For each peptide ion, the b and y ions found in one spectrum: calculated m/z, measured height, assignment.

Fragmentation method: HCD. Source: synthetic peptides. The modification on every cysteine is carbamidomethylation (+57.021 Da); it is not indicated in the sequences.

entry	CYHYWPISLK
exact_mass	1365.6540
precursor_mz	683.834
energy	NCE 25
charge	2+
[147.113, 25%] y_1
[260.197, 8%] y_2
[324.101, 5%] b_2
[347.229, 23%] y_3
[454.181, 5%] b_6++
[461.160, 40%] b_3
[522.287, 100%] y_8++
[557.366, 33%] y_5
[603.819, 9%] y_9++
[624.224, 17%] b_4
[743.445, 38%] y_6
[810.303, 25%] b_5
[906.508, 43%] y_7
[1020.440, 7%] b_7
[1043.567, 28%] y_8
[1107.472, 8%] b_8
[1220.556, 7%] b_9

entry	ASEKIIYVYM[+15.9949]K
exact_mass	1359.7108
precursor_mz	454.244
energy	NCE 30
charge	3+
[147.113, 21%] y_1
[159.076, 15%] b_2
[229.109, 4%] y_3++
[294.148, 41%] y_2
[416.214, 31%] b_4
[457.212, 100%] y_3
[529.298, 88%] b_5
[556.280, 43%] y_4
[642.382, 59%] b_6
[645.344, 7%] y_10++
[719.343, 52%] y_5
[805.445, 22%] b_7
[832.427, 24%] y_6
[945.511, 9%] y_7

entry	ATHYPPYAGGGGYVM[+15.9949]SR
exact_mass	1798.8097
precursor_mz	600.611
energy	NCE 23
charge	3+
[175.119, 1%] y_1
[254.631, 8%] y_4++
[262.151, 8%] y_2
[285.637, 1%] b_5++
[310.151, 4%] b_3
[334.164, 20%] b_6++
[336.163, 18%] y_5++
[364.673, 15%] y_6++
[393.184, 32%] y_7++
[409.186, 35%] y_3
[415.695, 19%] b_7++
[421.695, 36%] y_8++
[450.206, 55%] y_9++
[451.214, 37%] b_8++
[473.214, 16%] b_4
[479.725, 21%] b_9++
[485.724, 49%] y_10++
[508.255, 100%] y_4
[536.746, 25%] b_11++
[565.257, 26%] b_12++
[570.267, 7%] b_5
[615.782, 4%] y_12++
[646.788, 21%] b_13++
[664.309, 11%] y_13++
[667.320, 4%] b_6
[671.318, 29%] y_5
[696.323, 8%] b_14++
[728.340, 39%] y_6
[745.840, 2%] y_14++
[769.840, 2%] b_15++
[785.361, 40%] y_7
[830.383, 56%] b_7
[842.383, 41%] y_8
[899.404, 77%] y_9
[901.420, 56%] b_8
[958.442, 24%] b_9
[970.441, 24%] y_10
[1015.463, 14%] b_10
[1072.485, 6%] b_11
[1129.506, 16%] b_12
[1133.504, 2%] y_11
[1292.569, 1%] b_13

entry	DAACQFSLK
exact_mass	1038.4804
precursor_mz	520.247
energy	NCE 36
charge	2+
[147.113, 32%] y_1
[187.071, 100%] b_2
[258.108, 15%] b_3
[260.197, 19%] y_2
[347.229, 43%] y_3
[391.697, 13%] y_6++
[418.139, 2%] b_4
[427.215, 2%] y_7++
[494.297, 45%] y_4
[622.356, 33%] y_5
[782.387, 58%] y_6
[853.424, 51%] y_7

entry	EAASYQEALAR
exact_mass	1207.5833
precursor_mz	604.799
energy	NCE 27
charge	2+
[175.119, 11%] y_1
[201.087, 36%] b_2
[246.156, 26%] y_2
[272.124, 14%] b_3
[344.193, 6%] y_6++
[359.156, 7%] b_4
[359.240, 20%] y_3
[425.725, 18%] y_7++
[430.277, 38%] y_4
[469.241, 8%] y_8++
[504.759, 9%] y_9++
[522.219, 2%] b_5
[540.278, 2%] y_10++
[559.320, 68%] y_5
[650.278, 2%] b_6
[687.378, 100%] y_6
[779.321, 1%] b_7
[850.442, 52%] y_7
[937.474, 55%] y_8
[963.442, 1%] b_9
[1008.511, 34%] y_9
[1079.548, 3%] y_10

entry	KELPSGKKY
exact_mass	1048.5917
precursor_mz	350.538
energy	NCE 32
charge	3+
[182.081, 27%] y_1
[248.150, 10%] y_4++
[258.145, 14%] b_2
[310.176, 67%] y_2
[340.192, 100%] y_6++
[371.229, 74%] b_3
[396.734, 10%] y_7++
[438.271, 11%] y_3
[495.293, 31%] y_4
[582.325, 57%] y_5
[679.377, 65%] y_6